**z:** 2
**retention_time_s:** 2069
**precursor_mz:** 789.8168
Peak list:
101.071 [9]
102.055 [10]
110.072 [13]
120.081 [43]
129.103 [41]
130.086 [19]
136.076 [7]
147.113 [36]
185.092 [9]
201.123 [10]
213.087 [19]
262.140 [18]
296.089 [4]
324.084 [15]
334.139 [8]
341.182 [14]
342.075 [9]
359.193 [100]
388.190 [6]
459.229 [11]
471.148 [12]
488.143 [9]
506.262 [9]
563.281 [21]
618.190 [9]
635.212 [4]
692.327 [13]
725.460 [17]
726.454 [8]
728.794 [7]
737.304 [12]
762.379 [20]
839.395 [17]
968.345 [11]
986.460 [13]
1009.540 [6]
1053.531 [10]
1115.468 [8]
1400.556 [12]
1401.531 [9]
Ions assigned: imm E at 102.055 | imm F at 120.081 | y1-H2O at 129.103 | y1-NH3 at 130.086 | y1 at 147.113 | internal-PD-CO at 185.092 | internal-PD at 213.087 | y2 at 262.140 | internal-FEG at 334.139 | y3-H2O at 341.182 | y3 at 359.193 | y4 at 506.262 | y5 at 563.281 | y6 at 692.327 | y7 at 839.395 | y8 at 986.460
Leading candidate: (ac)-M(ox)C(cam)NEFFEGFPDK (0.99)
Modifications: acetylation on the N-terminus, oxidation on M1 and carbamidomethylation on C2
Source protein: Protein S100-A4 (S100A4, P26447)
Position in protein: 85-96
Species: Homo sapiens
Measured neutral mass: 1577.619 Da
Residues the ladder does not order: M1-E4

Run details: The sample was obtained from Homo sapiens. The sample: run type: fraction series; strain: HCCLM3; material: cells; health: hepatocellular carcinoma; method: Q Exactive, data-dependent LC-MS/MS. Fragmentation = HCD.